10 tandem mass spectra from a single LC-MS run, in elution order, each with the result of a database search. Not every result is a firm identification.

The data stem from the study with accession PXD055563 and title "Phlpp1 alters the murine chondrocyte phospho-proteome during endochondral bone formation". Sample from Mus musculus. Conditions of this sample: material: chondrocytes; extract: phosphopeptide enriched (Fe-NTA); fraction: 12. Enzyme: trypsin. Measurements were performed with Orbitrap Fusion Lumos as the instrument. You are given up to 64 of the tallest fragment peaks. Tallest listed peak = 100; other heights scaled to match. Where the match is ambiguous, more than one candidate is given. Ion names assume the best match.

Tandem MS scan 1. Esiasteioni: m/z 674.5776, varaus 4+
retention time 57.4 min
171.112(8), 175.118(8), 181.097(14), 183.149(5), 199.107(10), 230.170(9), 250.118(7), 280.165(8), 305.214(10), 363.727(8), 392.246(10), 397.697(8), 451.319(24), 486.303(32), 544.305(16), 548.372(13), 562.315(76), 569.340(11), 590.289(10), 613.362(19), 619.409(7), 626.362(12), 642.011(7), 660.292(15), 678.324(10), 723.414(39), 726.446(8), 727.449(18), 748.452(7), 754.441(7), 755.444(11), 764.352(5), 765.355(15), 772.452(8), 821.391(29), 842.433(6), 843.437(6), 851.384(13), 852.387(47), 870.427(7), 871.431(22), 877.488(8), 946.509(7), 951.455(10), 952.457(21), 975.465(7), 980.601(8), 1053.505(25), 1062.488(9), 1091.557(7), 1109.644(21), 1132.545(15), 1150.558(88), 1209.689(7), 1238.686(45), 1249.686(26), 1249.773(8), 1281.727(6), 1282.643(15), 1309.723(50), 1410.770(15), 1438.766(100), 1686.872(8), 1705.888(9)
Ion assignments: 175.118 = y1 | 486.303 = y4 | 821.391 = y7 | 980.601 = b3 | 1109.644 = b4 | 1238.686 = b5 | 1309.723 = b6 | 1438.766 = b7 | 569.340 = y5-H3PO4 | 626.362 = y6-H3PO4 | 723.414 = y7-H3PO4 | 975.465 = y9-H3PO4 | 1062.488 = y10-H3PO4 | 1705.888 = b10-H3PO4 | 1281.727 = a6 | 1410.770 = a7 | 305.214 = tag ion
Candidate sequences:
#1 (+304.21)-K(+304.21)ENEEAEPST(+79.97)APGT(+79.97)PTLR - likely
#2 (+304.21)-K(+304.21)ENEEAEPS(+79.97)TAPGT(+79.97)PTLR - long shot
The doubt is over which residue is modified.

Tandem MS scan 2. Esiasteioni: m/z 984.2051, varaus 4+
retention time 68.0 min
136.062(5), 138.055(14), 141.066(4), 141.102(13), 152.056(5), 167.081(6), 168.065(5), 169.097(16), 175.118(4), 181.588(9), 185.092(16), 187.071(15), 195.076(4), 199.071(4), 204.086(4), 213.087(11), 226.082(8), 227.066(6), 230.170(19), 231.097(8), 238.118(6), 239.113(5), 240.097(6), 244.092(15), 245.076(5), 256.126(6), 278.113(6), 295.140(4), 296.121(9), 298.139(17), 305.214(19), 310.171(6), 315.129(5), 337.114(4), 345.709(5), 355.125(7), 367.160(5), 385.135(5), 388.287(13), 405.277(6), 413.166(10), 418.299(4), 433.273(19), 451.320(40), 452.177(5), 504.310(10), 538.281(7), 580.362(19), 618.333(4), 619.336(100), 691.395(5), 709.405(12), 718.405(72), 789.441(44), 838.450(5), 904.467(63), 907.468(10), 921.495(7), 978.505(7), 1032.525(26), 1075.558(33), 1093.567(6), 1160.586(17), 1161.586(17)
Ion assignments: 451.320 = y1 | 580.362 = y2 | 709.405 = y3 | 838.450 = y4 | 433.273 = b1 | 504.310 = b2 | 619.336 = b3 | 718.405 = b4 | 789.441 = b5 | 904.467 = b6 | 1032.525 = b7 | 1160.586 = b8 | 691.395 = y3-H2O | 907.468 = y5-H3PO4 | 978.505 = y6-H3PO4 | 1075.558 = y7-H3PO4 | 538.281 = y7-H3PO4 2+ | 405.277 = a1 | 141.102 = int. PA-CO | 167.081 = int. SP-H2O | 169.097 = int. PA | 185.092 = int. SP | 187.071 = int. AD | 213.087 = int. TE-H2O | 231.097 = int. TE | 244.092 = int. DQ | 298.139 = int. PAE | 315.129 = int. ADQ | 305.214 = tag ion | 1161.586 = b8 M+1
Candidate sequences:
#1 (+304.21)-QADVADQQTTELPAENGETENQSPAS(+79.97)EEEK(+304.21) - very likely
PTMs: a TMTpro tag on the N-terminus, phosphorylation on S26 and a TMTpro tag on K30; Elemental formula: C146[13C]14H256N39[15N]4O69P; Calculated monoisotopic mass: 3932.7934 Da; Precursor error: -0.5 ppm

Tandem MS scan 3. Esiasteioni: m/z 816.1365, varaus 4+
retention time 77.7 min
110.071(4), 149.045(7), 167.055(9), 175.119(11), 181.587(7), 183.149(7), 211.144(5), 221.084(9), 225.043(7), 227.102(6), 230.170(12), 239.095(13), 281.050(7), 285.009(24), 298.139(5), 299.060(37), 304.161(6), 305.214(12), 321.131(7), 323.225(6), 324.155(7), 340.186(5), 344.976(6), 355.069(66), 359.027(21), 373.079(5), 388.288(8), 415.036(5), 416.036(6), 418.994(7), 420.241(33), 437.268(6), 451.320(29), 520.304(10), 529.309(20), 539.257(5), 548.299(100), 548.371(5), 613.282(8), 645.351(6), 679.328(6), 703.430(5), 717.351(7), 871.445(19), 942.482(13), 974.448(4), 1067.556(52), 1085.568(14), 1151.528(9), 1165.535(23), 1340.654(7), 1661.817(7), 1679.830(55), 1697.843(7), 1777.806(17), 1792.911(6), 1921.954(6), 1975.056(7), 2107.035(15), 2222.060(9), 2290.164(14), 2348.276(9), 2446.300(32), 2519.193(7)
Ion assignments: 175.119 = y1 | 529.309 = y5 | 1165.535 = y10 | 1777.806 = y16 | 420.241 = b1 | 548.299 = b2 | 645.351 = b3 | 871.445 = b5 | 942.482 = b6 | 1067.556 = y10-H3PO4 | 1340.654 = y13-H3PO4 | 1679.830 = y16-H3PO4 | 1792.911 = y17-H3PO4 | 1921.954 = y18-H3PO4 | 2107.035 = y20-H3PO4 | 2222.060 = y21-H3PO4 | 1151.528 = y21-H2O 2+ | 2519.193 = y24-H3PO4 | 520.304 = a2 | 183.149 = int. LP-CO | 211.144 = int. LP | 227.102 = int. PE | 298.139 = int. PEA | 324.155 = int. PPE | 340.186 = int. ELP | 613.282 = int. PLEASD | 305.214 = tag ion
Candidate sequences:
#1 (+304.21)-DQPPEADGQELPLEASDPESRS(+79.97)PLSGR - likely
#2 (+304.21)-DQPPEADGQELPLEASDPES(+79.97)RSPLSGR - long shot
The doubt is over which residue is modified.

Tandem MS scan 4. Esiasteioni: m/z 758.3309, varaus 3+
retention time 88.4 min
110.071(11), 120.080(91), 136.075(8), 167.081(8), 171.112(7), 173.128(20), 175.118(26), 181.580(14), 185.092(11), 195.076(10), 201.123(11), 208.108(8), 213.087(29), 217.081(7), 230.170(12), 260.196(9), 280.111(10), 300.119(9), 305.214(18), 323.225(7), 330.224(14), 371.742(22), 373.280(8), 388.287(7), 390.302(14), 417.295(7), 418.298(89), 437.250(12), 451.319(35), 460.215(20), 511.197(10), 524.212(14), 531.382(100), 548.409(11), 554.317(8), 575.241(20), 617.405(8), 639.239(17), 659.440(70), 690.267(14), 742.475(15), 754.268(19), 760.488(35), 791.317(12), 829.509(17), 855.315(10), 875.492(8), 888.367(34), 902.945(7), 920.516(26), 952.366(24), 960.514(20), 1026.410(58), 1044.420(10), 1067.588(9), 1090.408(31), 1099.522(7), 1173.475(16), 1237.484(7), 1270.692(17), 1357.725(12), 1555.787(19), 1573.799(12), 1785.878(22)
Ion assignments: 175.118 = y1 | 524.212 = y4 | 639.239 = y5 | 754.268 = y6 | 855.315 = y7 | 952.366 = y8 | 418.298 = b1 | 531.382 = b2 | 659.440 = b3 | 760.488 = b4 | 920.516 = b5 | 1067.588 = b6 | 460.215 = y4-CH4SO | 575.241 = y5-CH4SO | 690.267 = y6-CH4SO | 791.317 = y7-CH4SO | 888.367 = y8-CH4SO | 511.197 = y9-H3PO4 2+ | 742.475 = b4-H2O | 390.302 = a1 | 217.081 = int. TD | 120.080 = Imm-F | 305.214 = tag ion
Candidate sequences:
#1 (+304.21)-LLQTC(+57.02)FSS(+79.97)PTDDSM(+15.99)DR - very likely
PTMs: a TMTpro tag on the N-terminus, carbamidomethylation on C5, phosphorylation on S8 and oxidation on M14; Elemental formula: C84[13C]7H147N22[15N]2O37PS2; Calculated monoisotopic mass: 2271.9714 Da; Precursor error: -0.2 ppm

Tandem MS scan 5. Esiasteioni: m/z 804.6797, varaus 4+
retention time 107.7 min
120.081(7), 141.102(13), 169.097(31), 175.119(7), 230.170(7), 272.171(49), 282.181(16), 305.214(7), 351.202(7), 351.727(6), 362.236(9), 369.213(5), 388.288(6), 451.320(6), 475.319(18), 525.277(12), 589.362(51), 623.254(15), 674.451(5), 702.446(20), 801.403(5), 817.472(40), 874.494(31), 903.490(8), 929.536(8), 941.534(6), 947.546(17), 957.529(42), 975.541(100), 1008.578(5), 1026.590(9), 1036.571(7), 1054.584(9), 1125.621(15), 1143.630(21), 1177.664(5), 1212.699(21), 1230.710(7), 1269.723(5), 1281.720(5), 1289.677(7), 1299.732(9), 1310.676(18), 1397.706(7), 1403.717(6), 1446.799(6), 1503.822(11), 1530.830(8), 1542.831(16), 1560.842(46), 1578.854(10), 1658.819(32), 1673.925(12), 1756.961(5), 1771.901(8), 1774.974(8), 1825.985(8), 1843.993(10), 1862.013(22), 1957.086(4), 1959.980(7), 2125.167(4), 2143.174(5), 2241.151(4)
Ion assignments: 175.119 = y1 | 272.171 = y2 | 623.254 = y5 | 1310.676 = y9 | 1397.706 = y10 | 801.403 = y12 2+ | 1658.819 = y13 | 1771.901 = y14 | 1959.980 = y16 | 2241.151 = y19 | 362.236 = b1 | 475.319 = b2 | 589.362 = b3 | 702.446 = b4 | 817.472 = b5 | 874.494 = b6 | 975.541 = b7 | 1143.630 = b9 | 525.277 = y5-H3PO4 | 1212.699 = y9-H3PO4 | 1299.732 = y10-H3PO4 | 1446.799 = y11-H3PO4 | 1503.822 = y12-H3PO4 | 1560.842 = y13-H3PO4 | 1673.925 = y14-H3PO4 | 1774.974 = y15-H3PO4 | 1862.013 = y16-H3PO4 | 957.529 = b7-H2O | 1054.584 = b8-H2O | 1125.621 = b9-H2O | 674.451 = a4 | 947.546 = a7 | 141.102 = int. PA-CO | 169.097 = int. PA | 282.181 = int. PAL | 369.213 = int. PALS | 120.081 = Imm-F | 305.214 = tag ion
Candidate sequences:
#1 (+304.21)-GLNLDGTPALSTLGGFSPASK(+304.21)PSS(+79.97)PR - very likely
#2 (+304.21)-GLNLDGTPALSTLGGFSPASK(+304.21)PS(+79.97)SPR - long shot
The doubt is over which residue is modified.
PTMs: a TMTpro tag on the N-terminus, a TMTpro tag on K21 and phosphorylation on S24; Elemental formula: C126[13C]14H230N33[15N]4O46P; Calculated monoisotopic mass: 3214.6884 Da; Precursor error: +0.4 ppm

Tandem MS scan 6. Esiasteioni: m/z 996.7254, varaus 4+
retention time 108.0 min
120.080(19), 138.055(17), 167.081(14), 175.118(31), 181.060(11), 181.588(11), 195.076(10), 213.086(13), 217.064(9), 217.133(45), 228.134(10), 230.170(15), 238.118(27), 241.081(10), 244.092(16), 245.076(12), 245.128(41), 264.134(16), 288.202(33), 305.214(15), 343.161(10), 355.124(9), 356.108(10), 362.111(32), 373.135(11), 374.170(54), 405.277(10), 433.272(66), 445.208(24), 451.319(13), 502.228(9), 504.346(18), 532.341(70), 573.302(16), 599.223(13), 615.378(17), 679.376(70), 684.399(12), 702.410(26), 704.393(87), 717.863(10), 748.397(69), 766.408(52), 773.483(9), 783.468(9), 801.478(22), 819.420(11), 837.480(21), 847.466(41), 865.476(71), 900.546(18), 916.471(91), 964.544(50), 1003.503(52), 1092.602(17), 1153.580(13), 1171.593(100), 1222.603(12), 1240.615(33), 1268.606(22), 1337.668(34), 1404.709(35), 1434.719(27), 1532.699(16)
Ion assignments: 175.118 = y1 | 288.202 = y2 | 704.393 = y6 | 819.420 = y7 | 916.471 = y8 | 1003.503 = y9 | 1171.593 = y11 | 1532.699 = y14 | 433.272 = b1 | 532.341 = b2 | 679.376 = b3 | 766.408 = b4 | 865.476 = b5 | 964.544 = b6 | 1092.602 = b7 | 1153.580 = y11-H2O | 1240.615 = y12-H3PO4 | 1337.668 = y13-H3PO4 | 1434.719 = y14-H3PO4 | 717.863 = y14-H3PO4 2+ | 615.378 = b3-CH4SO | 702.410 = b4-CH4SO | 748.397 = b4-H2O | 801.478 = b5-CH4SO | 847.466 = b5-H2O | 900.546 = b6-CH4SO | 405.277 = a1 | 504.346 = a2 | 837.480 = a5 | 213.086 = int. PD | 217.133 = int. PF-CO | 228.134 = int. VQ | 244.092 = int. QD | 245.076 = int. DE | 245.128 = int. PF | 343.161 = int. VQD | 355.124 = int. QDE-H2O | 362.111 = int. PPS(+79.97) | 373.135 = int. QDE | 374.170 = int. PFE | 445.208 = int. PFEA | 502.228 = int. PFEAG | 120.080 = Imm-F | 305.214 = tag ion
Candidate sequences:
#1 (+304.21)-QVM(+15.99)SVVQDEESGLPFEAGVEPPS(+79.97)PASPDSVTELR - near certain
PTMs: a TMTpro tag on the N-terminus, oxidation on M3 and phosphorylation on S23; Elemental formula: C162[13C]7H269N40[15N]2O64PS; Calculated monoisotopic mass: 3982.8720 Da; Precursor error: +0.1 ppm

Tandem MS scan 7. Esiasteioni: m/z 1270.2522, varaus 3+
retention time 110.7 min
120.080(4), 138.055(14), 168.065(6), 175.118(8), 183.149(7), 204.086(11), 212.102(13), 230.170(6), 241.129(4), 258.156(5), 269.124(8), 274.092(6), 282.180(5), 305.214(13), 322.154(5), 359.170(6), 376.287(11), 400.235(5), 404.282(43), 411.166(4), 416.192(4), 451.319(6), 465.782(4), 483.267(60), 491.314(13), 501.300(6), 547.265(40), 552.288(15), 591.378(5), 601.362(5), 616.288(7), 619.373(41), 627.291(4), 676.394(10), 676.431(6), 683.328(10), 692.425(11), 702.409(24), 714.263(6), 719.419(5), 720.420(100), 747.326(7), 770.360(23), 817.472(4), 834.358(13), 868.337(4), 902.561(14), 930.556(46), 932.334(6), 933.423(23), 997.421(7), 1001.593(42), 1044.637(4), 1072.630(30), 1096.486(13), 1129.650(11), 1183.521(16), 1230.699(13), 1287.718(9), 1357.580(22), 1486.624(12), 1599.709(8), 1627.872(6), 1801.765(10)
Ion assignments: 175.118 = y1 | 322.154 = y2 | 547.265 = y5 | 714.263 = y6 | 932.334 = y8 | 404.282 = b1 | 491.314 = b2 | 619.373 = b3 | 720.420 = b4 | 817.472 = b5 | 930.556 = b6 | 1001.593 = b7 | 1072.630 = b8 | 1129.650 = b9 | 1230.699 = b10 | 1287.718 = b11 | 258.156 = y2-CH4SO | 483.267 = y5-CH4SO | 616.288 = y6-H3PO4 | 747.326 = y7-H3PO4 | 834.358 = y8-H3PO4 | 868.337 = y8-CH4SO | 997.421 = y9-H3PO4 | 601.362 = b3-H2O | 702.409 = b4-H2O | 1627.872 = b14-H2O | 376.287 = a1 | 591.378 = a3 | 692.425 = a4 | 902.561 = a6 | 1044.637 = a8 | 212.102 = int. PN | 269.124 = int. GPN | 282.180 = int. PIA | 359.170 = int. PNF | 416.192 = int. GPNF | 120.080 = Imm-F | 305.214 = tag ion
Candidate sequences:
#1 (+304.21)-VSQTPIAAGTGPNFSLSDLESSSYYSMS(+79.97)PGAM(+15.99)R - near certain
PTMs: a TMTpro tag on the N-terminus, phosphorylation on S28 and oxidation on M32; Elemental formula: C154[13C]7H252N39[15N]2O59PS2; Calculated monoisotopic mass: 3807.7334 Da; Precursor error: +0.4 ppm

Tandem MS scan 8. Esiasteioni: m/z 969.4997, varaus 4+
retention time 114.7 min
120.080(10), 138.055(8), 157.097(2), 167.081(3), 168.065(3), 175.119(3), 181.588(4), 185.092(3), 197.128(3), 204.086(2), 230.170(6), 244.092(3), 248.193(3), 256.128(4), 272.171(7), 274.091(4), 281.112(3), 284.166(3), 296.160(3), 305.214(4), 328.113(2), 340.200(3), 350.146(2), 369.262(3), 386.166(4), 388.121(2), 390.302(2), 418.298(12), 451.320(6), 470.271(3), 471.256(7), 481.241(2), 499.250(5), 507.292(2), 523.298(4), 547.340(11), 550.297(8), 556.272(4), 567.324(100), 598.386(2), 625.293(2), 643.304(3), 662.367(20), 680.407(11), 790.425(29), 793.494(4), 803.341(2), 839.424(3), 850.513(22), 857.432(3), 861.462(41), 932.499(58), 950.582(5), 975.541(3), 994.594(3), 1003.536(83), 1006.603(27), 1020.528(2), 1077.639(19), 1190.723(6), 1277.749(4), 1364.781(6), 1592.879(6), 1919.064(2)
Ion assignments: 175.119 = y1 | 272.171 = y2 | 470.271 = y4 | 567.324 = y5 | 284.166 = y5 2+ | 680.407 = y6 | 793.494 = y7 | 850.513 = y8 | 1006.603 = y10 | 1077.639 = y11 | 1190.723 = y12 | 1277.749 = y13 | 1364.781 = y14 | 418.298 = b1 | 547.340 = b2 | 662.367 = b3 | 790.425 = b4 | 861.462 = b5 | 932.499 = b6 | 1003.536 = b7 | 550.297 = y5-NH3 | 390.302 = a1 | 975.541 = a7 | 157.097 = int. GV | 167.081 = int. PS-H2O | 185.092 = int. PS | 244.092 = int. DQ | 256.128 = int. APS | 296.160 = int. PPT | 386.166 = int. DQAA | 499.250 = int. PSSGGL | 305.214 = tag ion
Candidate sequences:
#1 (+304.21)-LEDQAAAPSSGGLGSLT(+79.97)PSAAGSTSSLAGVGLLPPTPR - long shot
#2 (+304.21)-LEDQAAAPSSGGLGS(+79.97)LTPSAAGSTSSLAGVGLLPPTPR - long shot
#3 (+304.21)-LEDQAAAPSSGGLGSLTPS(+79.97)AAGSTSSLAGVGLLPPTPR - long shot
#4 (+304.21)-LEDQAAAPS(+79.97)SGGLGSLTPSAAGSTSSLAGVGLLPPTPR - long shot
The doubt is over which residue is modified.

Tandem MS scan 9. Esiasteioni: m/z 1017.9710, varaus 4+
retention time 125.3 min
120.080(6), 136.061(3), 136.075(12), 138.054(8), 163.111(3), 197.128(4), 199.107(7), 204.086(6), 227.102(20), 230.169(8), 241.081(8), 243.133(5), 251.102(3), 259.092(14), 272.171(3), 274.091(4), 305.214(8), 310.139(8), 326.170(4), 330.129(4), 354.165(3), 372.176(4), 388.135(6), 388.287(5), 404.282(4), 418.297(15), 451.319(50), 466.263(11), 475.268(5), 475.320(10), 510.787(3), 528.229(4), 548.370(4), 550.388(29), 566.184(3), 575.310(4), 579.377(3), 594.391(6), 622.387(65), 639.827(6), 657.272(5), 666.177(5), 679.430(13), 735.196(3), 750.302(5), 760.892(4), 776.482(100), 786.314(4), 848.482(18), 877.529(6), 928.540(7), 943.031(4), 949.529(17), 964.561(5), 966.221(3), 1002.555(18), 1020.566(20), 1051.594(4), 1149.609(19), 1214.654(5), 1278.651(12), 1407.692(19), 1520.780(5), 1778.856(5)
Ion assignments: 451.319 = y1 | 550.388 = y2 | 679.430 = y3 | 776.482 = y4 | 877.529 = y5 | 964.561 = y6 | 1051.594 = y7 | 1214.654 = y8 | 418.297 = b1 | 475.320 = b2 | 622.387 = b3 | 848.482 = b5 | 949.529 = b6 | 1020.566 = b7 | 1149.609 = b8 | 1278.651 = b9 | 1407.692 = b10 | 1520.780 = b11 | 1778.856 = b13 | 1002.555 = b7-H2O | 594.391 = a3 | 199.107 = int. TP | 227.102 = int. PE | 241.081 = int. EE-H2O | 243.133 = int. EL | 251.102 = int. YS | 259.092 = int. EE | 326.170 = int. PEV | 330.129 = int. AEE | 354.165 = int. EEL-H2O | 372.176 = int. EEL | 388.135 = int. EEE | 528.229 = int. PETAE | 657.272 = int. PETAEE | 120.080 = Imm-F | 136.075 = Imm-Y | 305.214 = tag ion
Candidate sequences:
#1 (+304.21)-IGFPETAEEELEEIAS(+79.97)ENS(+79.97)DSIYSSTPEVK(+304.21) - long shot
#2 (+304.21)-IGFPETAEEELEEIASENS(+79.97)DS(+79.97)IYSSTPEVK(+304.21) - long shot
#3 (+304.21)-IGFPETAEEELEEIAS(+79.97)ENSDS(+79.97)IYSSTPEVK(+304.21) - long shot
The doubt is over which residue is modified.

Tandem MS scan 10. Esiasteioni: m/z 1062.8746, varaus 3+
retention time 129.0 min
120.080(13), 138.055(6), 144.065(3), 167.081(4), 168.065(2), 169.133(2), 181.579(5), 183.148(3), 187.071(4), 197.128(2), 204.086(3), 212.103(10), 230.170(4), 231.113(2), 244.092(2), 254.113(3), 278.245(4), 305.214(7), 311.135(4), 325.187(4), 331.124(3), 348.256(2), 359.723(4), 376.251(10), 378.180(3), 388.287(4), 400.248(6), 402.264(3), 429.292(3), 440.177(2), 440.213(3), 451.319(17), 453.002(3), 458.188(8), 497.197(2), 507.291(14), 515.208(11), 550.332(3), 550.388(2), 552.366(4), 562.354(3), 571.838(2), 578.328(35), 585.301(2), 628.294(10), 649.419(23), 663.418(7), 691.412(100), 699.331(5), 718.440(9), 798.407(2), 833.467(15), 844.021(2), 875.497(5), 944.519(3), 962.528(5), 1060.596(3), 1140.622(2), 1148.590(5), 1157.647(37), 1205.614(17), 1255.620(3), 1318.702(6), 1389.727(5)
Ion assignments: 451.319 = y1 | 552.366 = y2 | 649.419 = y3 | 1255.620 = y8 | 376.251 = b1 | 507.291 = b2 | 578.328 = b3 | 691.412 = b4 | 875.497 = b6 | 962.528 = b7 | 1148.590 = b9 | 1205.614 = b10 | 1318.702 = b11 | 1389.727 = b12 | 718.440 = y4-H3PO4 | 798.407 = y4-H2O | 359.723 = y4-H3PO4 2+ | 833.467 = y5-H3PO4 | 1060.596 = y7-H3PO4 | 1157.647 = y8-H3PO4 | 944.519 = b7-H2O | 348.256 = a1 | 550.332 = a3 | 663.418 = a4 | 187.071 = int. GE | 212.103 = int. PN | 244.092 = int. GEG | 325.187 = int. PNI | 331.124 = int. SGEG | 440.213 = int. PNID | 458.188 = int. PSSGE | 515.208 = int. PSSGEG | 120.080 = Imm-F | 305.214 = tag ion
Candidate sequences:
#1 (+304.21)-AMALPSSGEGLAFFTFPNIDS(+79.97)PTK(+304.21) - near certain
PTMs: a TMTpro tag on the N-terminus, phosphorylation on S21 and a TMTpro tag on K24; Elemental formula: C130[13C]14H223N28[15N]4O44PS; Calculated monoisotopic mass: 3185.6005 Da; Precursor error: +0.5 ppm